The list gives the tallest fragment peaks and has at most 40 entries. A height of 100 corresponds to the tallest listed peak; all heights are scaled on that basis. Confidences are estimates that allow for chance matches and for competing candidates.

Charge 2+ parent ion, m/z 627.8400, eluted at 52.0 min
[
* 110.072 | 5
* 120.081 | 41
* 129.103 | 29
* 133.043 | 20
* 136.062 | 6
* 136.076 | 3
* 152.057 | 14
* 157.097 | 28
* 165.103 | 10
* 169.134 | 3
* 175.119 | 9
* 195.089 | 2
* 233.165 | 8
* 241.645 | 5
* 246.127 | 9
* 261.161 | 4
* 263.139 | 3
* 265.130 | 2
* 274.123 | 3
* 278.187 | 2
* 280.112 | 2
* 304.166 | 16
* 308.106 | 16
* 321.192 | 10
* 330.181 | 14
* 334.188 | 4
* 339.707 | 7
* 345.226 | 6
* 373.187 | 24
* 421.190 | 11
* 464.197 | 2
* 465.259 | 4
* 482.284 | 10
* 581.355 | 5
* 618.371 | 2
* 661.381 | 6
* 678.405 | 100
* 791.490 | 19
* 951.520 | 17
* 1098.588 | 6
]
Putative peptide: (+43.01)-LFC(+57.02)IPVHGIR (prob. 99%)
Mods: carbamylation on the N-terminus and carbamidomethylation on C3
Theoretical neutral mass: 1253.6703 Da
Mass error: -3.9 ppm
Matched intensity: 78%
Species: Homo sapiens
Measured neutral mass: 1253.665 Da
Peak labels:
| m/z | ion |
|---|---|
| 110.072 | imm. H |
| 120.081 | imm. F |
| 129.103 | a1 |
| 133.043 | imm. C(cam) |
| 157.097 | b1 |
| 175.119 | y1 |
| 195.089 | internal HG |
| 246.127 | internal C(+57.02)I-CO |
| 274.123 | internal C(+57.02)I |
| 280.112 | internal FC(+57.02)-CO |
| 304.166 | b2 |
| 308.106 | internal FC(+57.02) |
| 334.188 | internal PVH |
| 339.707 | y6++ |
| 345.226 | y3 |
| 421.190 | internal FC(+57.02)I |
| 464.197 | b3 |
| 465.259 | y4-NH3 |
| 482.284 | y4 |
| 581.355 | y5 |
| 661.381 | y6-NH3 |
| 678.405 | y6 |
| 791.490 | y7 |
| 951.520 | y8 |
| 1098.588 | y9 |

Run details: The sample comes from Homo sapiens. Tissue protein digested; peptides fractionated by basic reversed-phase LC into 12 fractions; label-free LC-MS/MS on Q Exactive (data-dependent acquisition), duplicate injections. Peptides were produced with trypsin as the protease. The data were collected using HCD fragmentation.